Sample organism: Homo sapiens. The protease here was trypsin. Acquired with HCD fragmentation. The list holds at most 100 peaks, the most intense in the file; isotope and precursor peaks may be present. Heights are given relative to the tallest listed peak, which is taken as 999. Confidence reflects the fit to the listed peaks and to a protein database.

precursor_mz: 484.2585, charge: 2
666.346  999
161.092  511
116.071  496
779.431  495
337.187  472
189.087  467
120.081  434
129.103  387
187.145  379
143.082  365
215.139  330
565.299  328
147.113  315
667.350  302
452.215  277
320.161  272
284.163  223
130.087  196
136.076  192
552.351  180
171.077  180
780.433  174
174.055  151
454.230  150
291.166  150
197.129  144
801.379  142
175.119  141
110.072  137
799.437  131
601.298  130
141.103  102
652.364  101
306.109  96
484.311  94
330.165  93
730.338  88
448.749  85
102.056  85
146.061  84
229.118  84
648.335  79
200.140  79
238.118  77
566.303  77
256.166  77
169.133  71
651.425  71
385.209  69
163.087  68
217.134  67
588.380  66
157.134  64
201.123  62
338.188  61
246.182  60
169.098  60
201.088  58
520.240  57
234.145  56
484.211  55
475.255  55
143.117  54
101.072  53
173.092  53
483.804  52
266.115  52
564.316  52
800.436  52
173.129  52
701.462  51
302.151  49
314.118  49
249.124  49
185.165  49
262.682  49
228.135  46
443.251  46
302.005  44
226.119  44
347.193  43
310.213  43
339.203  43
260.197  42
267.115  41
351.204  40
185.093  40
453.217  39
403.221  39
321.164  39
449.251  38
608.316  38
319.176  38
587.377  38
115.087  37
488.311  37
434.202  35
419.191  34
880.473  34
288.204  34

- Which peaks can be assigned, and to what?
  y1 147.113, y2 337.187, y3 452.215, y4 565.299, y5 666.346, y6 779.431, y7 880.473, b2 189.087, b4 403.221, y1-H2O 129.103, y1-NH3 130.087, y2-H2O 319.176, y2-NH3 320.161, y3-H2O 434.202, y5-H2O 648.335, b2-H2O 171.077, b3-H2O 284.163, b4-H2O 385.209, a2 161.092, prec-H2O 2+ 475.255, int(TI-CO) 187.145, int(TI-H2O) 197.129, int(LD-CO) 201.123, int(TI) 215.139, int(LD) 229.118, int(DW(+3.99)) 306.109, int(TLD) 330.165, int(LDW(+3.99)) 419.191, int(ITLD) 443.251, int(TLDW(+3.99)) 520.240, y2-NH3 isotope 321.164, y2 isotope 338.188, y3 isotope 453.217, y4 isotope 566.303, y5 isotope 667.350, y6 isotope 780.433

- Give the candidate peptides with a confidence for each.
  #1 STITLDW(+3.99)K (good)

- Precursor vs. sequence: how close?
  The m/z should be 484.2584 in theory, so the error is +0.2 ppm.

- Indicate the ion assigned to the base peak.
  The peak at m/z 666.346 comes from y5, that is, the last 5 residues (TLDWK), charge 1+.

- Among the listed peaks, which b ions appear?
  b2 and b4.

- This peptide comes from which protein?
  Titin (TTN, Q8WZ42), residues 16236 to 16243.